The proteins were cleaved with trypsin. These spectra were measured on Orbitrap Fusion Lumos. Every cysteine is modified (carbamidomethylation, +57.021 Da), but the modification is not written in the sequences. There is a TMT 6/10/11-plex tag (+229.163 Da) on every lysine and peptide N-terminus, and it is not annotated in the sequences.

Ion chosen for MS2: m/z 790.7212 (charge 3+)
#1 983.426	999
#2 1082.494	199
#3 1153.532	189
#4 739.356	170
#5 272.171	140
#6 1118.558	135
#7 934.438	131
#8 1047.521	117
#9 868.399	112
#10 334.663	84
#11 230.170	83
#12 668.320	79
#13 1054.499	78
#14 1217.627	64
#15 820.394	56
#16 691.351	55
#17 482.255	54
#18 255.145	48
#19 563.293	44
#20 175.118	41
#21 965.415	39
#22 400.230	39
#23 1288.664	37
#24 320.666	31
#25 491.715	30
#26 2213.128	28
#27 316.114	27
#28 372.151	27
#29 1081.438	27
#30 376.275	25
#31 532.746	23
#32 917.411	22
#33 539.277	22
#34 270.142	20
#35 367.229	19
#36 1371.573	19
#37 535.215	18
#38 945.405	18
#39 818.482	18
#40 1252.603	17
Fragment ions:
| m/z | ion |
|---|---|
| 983.426 | b7 |
| 1082.494 | b8 |
| 1153.532 | b9 |
| 739.356 | b5 |
| 272.171 | y2 |
| 1118.558 | y9 |
| 934.438 | y7 |
| 1047.521 | y8 |
| 868.399 | b6 |
| 334.663 | b4 2+ |
| 230.170 | cleaved tag |
| 668.320 | b4 |
| 1054.499 | a8 |
| 1217.627 | y10 |
| 820.394 | y6 |
| 691.351 | y5 |
| 482.255 | b2 |
| 255.145 | y2-NH3 |
| 563.293 | y4 |
| 175.118 | y1 |
| 965.415 | b7-H2O |
| 400.230 | y3 |
| 1288.664 | y11 |
| 316.114 | int AED |
| 372.151 | int NEQ |
| 532.746 | b8-H2O 2+ |
| 917.411 | y7-NH3 |
| 539.277 | b3 |
| 270.142 | b3 2+ |
| 367.229 | b1 |
| 535.215 | int NEQY |
| 1252.603 | b10 |
Best match: HDGEAEDVAVALNEQYQPR, probability 99%
Modifications: only the fixed ones
Elemental formula: C98[13C]4H157N28[15N]O36
Calculated mass: 2369.1451 Da
Mass error: -1.4 ppm
Cleavages seen: 18 of 18
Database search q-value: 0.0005
Observed mass: 2369.142 Da
Residues the ladder does not order: none